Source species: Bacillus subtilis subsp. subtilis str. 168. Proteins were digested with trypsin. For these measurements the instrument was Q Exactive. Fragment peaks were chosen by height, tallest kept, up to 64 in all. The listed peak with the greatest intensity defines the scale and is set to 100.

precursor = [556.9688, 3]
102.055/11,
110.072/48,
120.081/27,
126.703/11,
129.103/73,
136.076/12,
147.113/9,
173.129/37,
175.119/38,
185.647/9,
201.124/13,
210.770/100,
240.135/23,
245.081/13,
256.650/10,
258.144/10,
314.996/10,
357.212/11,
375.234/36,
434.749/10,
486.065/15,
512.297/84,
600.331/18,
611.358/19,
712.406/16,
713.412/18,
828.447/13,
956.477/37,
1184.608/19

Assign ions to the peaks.
102.055 (immonium E); 110.072 (immonium H); 173.129 (internal SI-CO); 175.119 (y1); 201.124 (internal SI); 240.135 (internal GSI-H2O); 256.650 (y4++); 258.144 (internal GSI); 357.212 (b7++); 375.234 (y3); 512.297 (y4); 600.331 (b6); 611.358 (y5); 712.406 (y6); 713.412 (b7); 828.447 (b8); 956.477 (y8); 1184.608 (y10)

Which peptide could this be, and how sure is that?
KGSIVDIDETVHSIR
Chance of being right: 0.99
Other possibilities: n/a

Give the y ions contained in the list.
y1, y3, y4, y5, y6, y8 and y10.